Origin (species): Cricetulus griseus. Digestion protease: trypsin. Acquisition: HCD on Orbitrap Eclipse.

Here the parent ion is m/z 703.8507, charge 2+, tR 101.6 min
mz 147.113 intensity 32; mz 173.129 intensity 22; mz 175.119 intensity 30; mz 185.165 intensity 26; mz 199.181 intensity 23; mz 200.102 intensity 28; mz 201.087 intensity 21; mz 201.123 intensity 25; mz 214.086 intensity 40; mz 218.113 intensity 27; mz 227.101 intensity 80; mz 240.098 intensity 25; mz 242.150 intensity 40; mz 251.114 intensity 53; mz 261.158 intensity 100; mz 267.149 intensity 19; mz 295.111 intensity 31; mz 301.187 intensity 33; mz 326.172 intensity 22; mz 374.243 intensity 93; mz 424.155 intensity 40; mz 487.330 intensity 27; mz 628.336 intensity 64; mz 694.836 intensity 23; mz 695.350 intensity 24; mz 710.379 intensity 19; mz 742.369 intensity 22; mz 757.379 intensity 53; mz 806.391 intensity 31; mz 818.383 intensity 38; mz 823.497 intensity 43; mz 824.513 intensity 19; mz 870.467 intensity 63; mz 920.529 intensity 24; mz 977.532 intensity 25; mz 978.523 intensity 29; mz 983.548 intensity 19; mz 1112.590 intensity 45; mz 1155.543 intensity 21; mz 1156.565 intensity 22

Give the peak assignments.
175.119 -> y(1), 628.336 -> y(5), 757.379 -> y(6), 870.467 -> y(7), 983.548 -> y(8), 1112.590 -> y(9), 295.111 -> b(2), 424.155 -> b(3), 694.836 -> parent-H2O++

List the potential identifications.
FM[Oxidation]ELLEPLNER
Match confidence: firm
Other candidates: none

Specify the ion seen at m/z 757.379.
That's y(6) at m/z 757.379, in other words the last 6 residues (EPLNER), charge 1+.

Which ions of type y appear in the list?
y1, y5, y6, y7, y8 and y9.

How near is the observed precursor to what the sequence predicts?
By calculation the m/z is 703.8529, which means an error of -3.1 ppm.